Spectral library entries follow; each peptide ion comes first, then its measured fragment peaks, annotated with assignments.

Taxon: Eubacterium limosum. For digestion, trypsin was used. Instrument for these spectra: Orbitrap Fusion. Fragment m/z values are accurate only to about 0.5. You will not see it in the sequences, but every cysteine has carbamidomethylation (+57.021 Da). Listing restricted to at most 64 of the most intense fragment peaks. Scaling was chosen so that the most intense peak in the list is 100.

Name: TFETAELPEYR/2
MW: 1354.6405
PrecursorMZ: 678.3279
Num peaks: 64
221.13 7 a2
247.14 14
249.10 9 b2
275.24 6
338.33 11 y2
404.30 15
416.28 13
496.29 16
513.34 32
532.36 10 b5-H2O
545.65 6
550.30 16 b5
554.33 7 y9 2+
555.06 7
556.43 6
564.26 100 y4
565.25 25 y4 isotope
590.56 6
592.29 7
616.98 7
625.43 6
642.69 7
643.34 12
645.07 7
646.69 6
647.88 13
651.48 26
652.58 11
653.77 7
656.98 9
657.81 6
659.57 8
660.41 18 y5-NH3
661.27 26 b6-H2O
662.27 6 b6-H2O isotope
666.94 17
669.13 75 p-H2O 2+
669.94 30
671.87 6
735.06 23
738.84 6
774.44 25 b7-H2O
775.42 9 b7-H2O isotope
789.48 7 y6-NH3
792.39 44 b7
793.43 17 b7 isotope
800.59 11
806.40 44 y6
807.44 14 y6 isotope
868.11 8
877.53 23 y7
878.52 6 y7 isotope
909.20 16
910.06 29
940.38 11
952.49 14
953.51 6
978.58 16 y8
979.56 7 y8 isotope
1069.54 6
1081.54 29
1082.59 10
1107.59 16 y9
1108.55 7 y9 isotope
P(correct): 99%

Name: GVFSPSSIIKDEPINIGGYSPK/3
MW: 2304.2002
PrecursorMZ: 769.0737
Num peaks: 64
331.24 7 y3
391.24 9 b4
523.38 25 y10 2+
524.05 10
541.55 5
551.38 5 y5
608.38 36 y6
609.37 9 y6 isotope
617.05 4
631.06 14 b12 2+
632.35 7
639.38 23 y18 3+
662.53 4
668.44 10 y19 3+
679.64 7 b13 2+
709.63 11 y13 2+
711.28 24
717.30 89 y20 3+
718.39 7
721.57 10 y7
722.61 5 y7 isotope
723.58 7
727.12 5
734.19 16
734.92 26
735.91 12
736.51 8
743.45 7
748.88 5
750.65 5
757.41 14
760.00 8
763.14 5
793.13 6 b15 2+
822.66 5 y15 2+
835.50 21 y8
836.49 9 y8 isotope
840.83 9
849.69 39 b16 2+
850.55 9
866.31 5 y16 2+
877.95 4 b17 2+
888.50 5 b9
909.74 6 y17 2+
910.58 4
948.71 5 y9
949.68 7
958.28 100 y18 2+
959.13 35
978.63 4
979.76 5
988.26 15 b19 2+
989.05 6
1001.85 48 y19 2+
1002.70 22
1031.72 9 b20 2+
1045.66 21 y10
1046.63 12 y10 isotope
1066.34 5
1067.22 7
1075.29 80 y20 2+
1076.13 31
1260.71 13 b12
1261.70 10 b12 isotope
P(correct): 99%

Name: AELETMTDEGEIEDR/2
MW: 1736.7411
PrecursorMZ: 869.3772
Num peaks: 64
290.09 17 y2
419.22 22 y3
526.32 13 b5-H2O
532.30 39 y4
533.34 7 y4 isotope
544.37 7 b5
647.43 5 a6
657.24 28 b6-H2O
658.23 8 b6-H2O isotope
661.30 13 y5
675.28 16 b6
676.42 7 b6 isotope
718.41 40 y6
719.25 17 y6 isotope
737.23 7
740.45 7
741.17 12
758.42 12 b7-H2O
760.55 15 y13-H2O 2+
769.58 37 y13 2+
776.45 10 b7
784.32 22
817.64 6
829.57 5 y7-H2O
832.01 6
833.32 12
837.53 12
840.28 7
842.73 6
847.64 28 y7
848.34 16
849.44 6
850.69 7
851.89 6
855.24 11
860.53 100 p-H2O 2+
891.35 8 b8
955.16 7
956.60 6
962.46 60 y8
963.53 9 y8 isotope
974.99 8
1002.56 15 b9-H2O
1003.65 9 b9-H2O isotope
1020.53 16 b9
1021.38 6 b9 isotope
1059.69 5
1063.48 95 y9
1064.42 23 y9 isotope
1077.48 6 b10
1141.74 5
1188.58 18 b11-H2O
1194.74 38 y10
1195.68 7 y10 isotope
1206.58 37 b11
1207.61 15 b11 isotope
1277.89 6
1295.63 90 y11
1296.71 23 y11 isotope
1301.67 30 b12-H2O
1319.69 28 b12
1320.59 6 b12 isotope
1425.65 9
1448.62 13 b13
P(correct): 99%